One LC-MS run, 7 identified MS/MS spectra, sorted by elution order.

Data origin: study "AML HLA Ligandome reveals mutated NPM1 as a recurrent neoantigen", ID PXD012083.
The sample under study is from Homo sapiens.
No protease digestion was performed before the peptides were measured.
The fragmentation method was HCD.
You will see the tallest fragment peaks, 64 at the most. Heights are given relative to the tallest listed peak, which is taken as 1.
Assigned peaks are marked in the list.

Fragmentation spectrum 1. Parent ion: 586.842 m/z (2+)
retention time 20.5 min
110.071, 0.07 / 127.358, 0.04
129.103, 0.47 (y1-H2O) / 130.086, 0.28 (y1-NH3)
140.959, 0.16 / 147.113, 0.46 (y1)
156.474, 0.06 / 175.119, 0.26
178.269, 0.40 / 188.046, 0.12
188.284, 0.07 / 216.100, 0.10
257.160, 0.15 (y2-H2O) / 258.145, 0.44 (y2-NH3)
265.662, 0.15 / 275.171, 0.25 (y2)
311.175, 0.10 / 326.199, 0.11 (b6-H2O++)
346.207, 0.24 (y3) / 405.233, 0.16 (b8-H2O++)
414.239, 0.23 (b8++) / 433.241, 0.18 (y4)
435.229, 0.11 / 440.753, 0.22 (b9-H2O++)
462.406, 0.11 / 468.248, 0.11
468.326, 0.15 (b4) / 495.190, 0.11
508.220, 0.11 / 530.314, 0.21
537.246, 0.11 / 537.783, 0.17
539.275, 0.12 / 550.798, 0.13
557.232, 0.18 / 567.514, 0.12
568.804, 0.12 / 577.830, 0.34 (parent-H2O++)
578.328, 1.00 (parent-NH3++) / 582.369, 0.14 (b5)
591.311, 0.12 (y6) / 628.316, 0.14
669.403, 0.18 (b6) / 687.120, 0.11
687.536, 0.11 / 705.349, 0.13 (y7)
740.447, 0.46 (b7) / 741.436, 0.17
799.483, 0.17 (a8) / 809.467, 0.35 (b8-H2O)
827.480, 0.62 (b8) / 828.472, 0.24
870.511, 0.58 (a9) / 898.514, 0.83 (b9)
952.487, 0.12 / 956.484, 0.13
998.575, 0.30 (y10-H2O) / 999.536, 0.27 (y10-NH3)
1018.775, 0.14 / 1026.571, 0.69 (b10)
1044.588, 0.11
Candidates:
- RVLVNSASAQK, almost certain, 99%
Modified residues: none | Theoretical neutral mass: 1171.6673 Da | Explained intensity: 68% | From protein: CLIP-associating protein 2 (CLASP2, O75122) | Neutral mass: 1171.669 Da | Order taken from the database: R1-V4

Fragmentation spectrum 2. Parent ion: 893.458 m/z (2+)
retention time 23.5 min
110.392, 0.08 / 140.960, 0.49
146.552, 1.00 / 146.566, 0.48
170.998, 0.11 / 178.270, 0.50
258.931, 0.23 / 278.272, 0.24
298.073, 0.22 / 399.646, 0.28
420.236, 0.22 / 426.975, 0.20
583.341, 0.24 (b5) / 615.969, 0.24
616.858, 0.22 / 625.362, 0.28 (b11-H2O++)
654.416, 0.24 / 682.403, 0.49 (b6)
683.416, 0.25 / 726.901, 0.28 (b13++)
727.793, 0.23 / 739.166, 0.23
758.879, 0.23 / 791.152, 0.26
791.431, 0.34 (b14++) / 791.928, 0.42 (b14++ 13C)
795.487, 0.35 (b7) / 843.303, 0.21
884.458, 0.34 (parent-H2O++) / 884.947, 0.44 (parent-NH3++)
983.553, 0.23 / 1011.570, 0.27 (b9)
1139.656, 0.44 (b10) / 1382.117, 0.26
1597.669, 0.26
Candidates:
- RSNPKVLSEKQNAEGE, highly likely, 90%
Modified residues: none | Theoretical neutral mass: 1784.9017 Da | Explained intensity: 36% | From protein: rRNA-processing protein UTP23 homolog (UTP23, Q9BRU9) | Neutral mass: 1784.901 Da | Order taken from the database: R1-K5, S8-E9, Q11-A13, G15-E16

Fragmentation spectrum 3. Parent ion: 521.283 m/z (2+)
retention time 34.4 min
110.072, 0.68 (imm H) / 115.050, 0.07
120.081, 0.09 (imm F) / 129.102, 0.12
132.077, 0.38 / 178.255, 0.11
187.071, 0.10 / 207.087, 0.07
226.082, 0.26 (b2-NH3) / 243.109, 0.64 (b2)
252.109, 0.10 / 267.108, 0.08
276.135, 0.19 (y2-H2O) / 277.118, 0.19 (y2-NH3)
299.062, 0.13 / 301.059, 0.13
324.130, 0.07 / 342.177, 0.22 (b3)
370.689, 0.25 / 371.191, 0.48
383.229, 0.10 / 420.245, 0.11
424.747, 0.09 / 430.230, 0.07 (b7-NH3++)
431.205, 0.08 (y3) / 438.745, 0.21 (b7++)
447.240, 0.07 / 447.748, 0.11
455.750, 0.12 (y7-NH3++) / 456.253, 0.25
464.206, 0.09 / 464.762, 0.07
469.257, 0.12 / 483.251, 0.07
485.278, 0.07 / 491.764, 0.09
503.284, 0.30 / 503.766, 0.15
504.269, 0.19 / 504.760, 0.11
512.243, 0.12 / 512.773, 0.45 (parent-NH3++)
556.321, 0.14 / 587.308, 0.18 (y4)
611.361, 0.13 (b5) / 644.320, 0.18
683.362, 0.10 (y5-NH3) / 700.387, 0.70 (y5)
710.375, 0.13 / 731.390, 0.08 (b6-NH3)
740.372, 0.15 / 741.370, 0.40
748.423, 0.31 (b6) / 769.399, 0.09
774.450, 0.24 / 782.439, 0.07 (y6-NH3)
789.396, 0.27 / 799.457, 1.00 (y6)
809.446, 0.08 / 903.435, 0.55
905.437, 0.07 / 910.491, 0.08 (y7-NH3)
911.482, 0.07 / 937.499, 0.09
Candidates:
- NQVIRHQF, almost certain, 99%
Modified residues: none | Theoretical neutral mass: 1040.5516 Da | Explained intensity: 47% | From protein: Aurora kinase A- and ninein-interacting protein (AUNIP, Q9H7T9) | Neutral mass: 1040.551 Da | Order taken from the database: N1-Q2

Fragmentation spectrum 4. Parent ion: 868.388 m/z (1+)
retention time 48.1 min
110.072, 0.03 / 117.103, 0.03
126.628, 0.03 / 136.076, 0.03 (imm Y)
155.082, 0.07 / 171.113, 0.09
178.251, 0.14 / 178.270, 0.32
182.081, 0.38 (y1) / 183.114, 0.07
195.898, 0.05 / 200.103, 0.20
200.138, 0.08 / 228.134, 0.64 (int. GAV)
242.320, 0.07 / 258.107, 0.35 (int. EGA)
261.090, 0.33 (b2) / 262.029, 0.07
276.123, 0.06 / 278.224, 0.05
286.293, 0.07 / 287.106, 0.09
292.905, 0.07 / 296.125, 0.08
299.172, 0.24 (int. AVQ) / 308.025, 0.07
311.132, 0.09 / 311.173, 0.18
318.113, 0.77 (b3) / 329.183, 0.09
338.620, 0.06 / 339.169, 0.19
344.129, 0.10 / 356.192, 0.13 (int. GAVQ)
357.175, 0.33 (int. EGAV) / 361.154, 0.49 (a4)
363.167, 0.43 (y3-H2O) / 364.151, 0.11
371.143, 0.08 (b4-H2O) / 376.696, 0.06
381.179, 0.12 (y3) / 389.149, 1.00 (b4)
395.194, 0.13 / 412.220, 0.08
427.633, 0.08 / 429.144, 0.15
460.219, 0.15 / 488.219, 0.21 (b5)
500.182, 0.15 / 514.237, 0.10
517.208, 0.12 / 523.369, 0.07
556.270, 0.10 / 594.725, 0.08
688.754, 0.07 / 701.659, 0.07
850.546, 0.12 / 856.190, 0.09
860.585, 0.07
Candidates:
- MEGAVQAY, almost certain, 98%
Modified residues: none | Theoretical neutral mass: 867.3797 Da | Explained intensity: 57% | From protein: UDP-N-acetylglucosamine--peptide N-acetylglucosaminyltransferase 110 kDa subunit (OGT, O15294) | Neutral mass: 867.381 Da | Order taken from the database: M1-E2, Q6-A7

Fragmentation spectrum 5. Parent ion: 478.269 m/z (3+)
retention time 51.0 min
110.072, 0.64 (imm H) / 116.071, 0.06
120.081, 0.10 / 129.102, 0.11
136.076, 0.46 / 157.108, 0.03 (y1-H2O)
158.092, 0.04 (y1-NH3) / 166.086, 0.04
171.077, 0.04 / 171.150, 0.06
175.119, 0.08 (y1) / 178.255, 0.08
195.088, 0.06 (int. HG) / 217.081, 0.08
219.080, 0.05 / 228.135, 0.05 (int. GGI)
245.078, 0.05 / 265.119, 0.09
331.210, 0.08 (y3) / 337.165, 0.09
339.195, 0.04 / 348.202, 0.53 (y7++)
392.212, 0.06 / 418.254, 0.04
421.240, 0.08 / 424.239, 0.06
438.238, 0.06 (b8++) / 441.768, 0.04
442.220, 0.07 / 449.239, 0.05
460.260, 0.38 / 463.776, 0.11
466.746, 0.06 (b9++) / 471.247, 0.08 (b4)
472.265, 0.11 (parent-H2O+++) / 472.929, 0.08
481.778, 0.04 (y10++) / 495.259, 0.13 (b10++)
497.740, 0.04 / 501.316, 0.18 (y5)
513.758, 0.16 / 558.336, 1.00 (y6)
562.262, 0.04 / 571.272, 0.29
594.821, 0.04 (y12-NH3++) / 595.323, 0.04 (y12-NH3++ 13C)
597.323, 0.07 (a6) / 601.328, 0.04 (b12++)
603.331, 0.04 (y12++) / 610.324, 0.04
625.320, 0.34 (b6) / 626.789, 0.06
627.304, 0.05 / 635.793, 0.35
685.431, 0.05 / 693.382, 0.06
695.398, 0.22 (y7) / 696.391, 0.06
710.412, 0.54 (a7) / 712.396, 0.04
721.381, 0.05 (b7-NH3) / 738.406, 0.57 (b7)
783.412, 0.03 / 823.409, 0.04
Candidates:
- RAWGPGLHGGIVGR, almost certain, 99%
Modified residues: none | Theoretical neutral mass: 1431.7847 Da | Explained intensity: 58% | From protein: Filamin-B (FLNB, O75369) | Neutral mass: 1431.785 Da | Order taken from the database: R1-A2, W3-G4, P5-G6

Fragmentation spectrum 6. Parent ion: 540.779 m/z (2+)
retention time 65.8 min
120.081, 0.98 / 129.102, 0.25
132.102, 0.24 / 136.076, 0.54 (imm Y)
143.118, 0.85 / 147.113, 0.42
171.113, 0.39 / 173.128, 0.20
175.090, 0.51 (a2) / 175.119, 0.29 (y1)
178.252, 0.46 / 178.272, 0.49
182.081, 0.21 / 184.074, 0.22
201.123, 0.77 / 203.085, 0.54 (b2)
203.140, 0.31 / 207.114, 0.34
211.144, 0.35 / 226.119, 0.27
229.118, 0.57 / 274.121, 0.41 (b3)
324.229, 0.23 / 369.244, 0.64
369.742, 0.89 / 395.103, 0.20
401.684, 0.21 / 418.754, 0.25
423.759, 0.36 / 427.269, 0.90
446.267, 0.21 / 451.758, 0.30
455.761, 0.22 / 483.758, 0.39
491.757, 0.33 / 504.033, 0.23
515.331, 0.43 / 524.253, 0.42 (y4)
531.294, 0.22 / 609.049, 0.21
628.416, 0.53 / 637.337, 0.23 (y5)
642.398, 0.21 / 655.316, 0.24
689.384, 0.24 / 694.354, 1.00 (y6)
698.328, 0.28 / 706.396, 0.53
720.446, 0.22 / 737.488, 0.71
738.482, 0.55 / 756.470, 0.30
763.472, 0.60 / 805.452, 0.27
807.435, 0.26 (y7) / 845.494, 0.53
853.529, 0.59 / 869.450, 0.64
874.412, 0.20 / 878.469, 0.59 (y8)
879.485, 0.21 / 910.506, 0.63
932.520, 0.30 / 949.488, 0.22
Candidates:
- MAALGLAYDR, almost certain, 99%
Modified residues: none | Theoretical neutral mass: 1079.5434 Da | Explained intensity: 18% | From protein: Stearoyl-CoA desaturase (SCD, O00767) | Neutral mass: 1079.543 Da | Order taken from the database: M1-A2, A7-D9

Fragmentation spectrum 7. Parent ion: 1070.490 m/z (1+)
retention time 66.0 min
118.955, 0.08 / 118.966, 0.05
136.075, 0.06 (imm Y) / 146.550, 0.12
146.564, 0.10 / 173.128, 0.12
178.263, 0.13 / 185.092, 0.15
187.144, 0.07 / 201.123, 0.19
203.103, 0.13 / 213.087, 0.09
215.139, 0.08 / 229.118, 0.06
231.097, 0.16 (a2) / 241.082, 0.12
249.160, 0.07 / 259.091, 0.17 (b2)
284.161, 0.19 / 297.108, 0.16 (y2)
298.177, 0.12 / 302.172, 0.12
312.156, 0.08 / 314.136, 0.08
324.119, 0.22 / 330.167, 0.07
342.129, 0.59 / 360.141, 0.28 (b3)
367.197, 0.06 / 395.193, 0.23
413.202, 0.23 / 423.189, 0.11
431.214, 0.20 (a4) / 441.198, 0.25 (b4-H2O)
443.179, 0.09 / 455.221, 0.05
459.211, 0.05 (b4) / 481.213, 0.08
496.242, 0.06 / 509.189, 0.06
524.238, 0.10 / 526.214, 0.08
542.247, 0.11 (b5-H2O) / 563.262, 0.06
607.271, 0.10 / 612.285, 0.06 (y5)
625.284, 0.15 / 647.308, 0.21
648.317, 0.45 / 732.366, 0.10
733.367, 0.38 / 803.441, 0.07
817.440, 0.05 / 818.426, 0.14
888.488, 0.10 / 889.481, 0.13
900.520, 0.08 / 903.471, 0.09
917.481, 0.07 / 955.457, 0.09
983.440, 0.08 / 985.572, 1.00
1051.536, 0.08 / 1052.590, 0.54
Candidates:
- EETVTTLDY, highly likely, 90%
Modified residues: none | Theoretical neutral mass: 1069.4815 Da | Explained intensity: 16% | From protein: Erbin (ERBIN, Q96RT1) | Neutral mass: 1069.483 Da | Order taken from the database: T5-L7, D8-Y9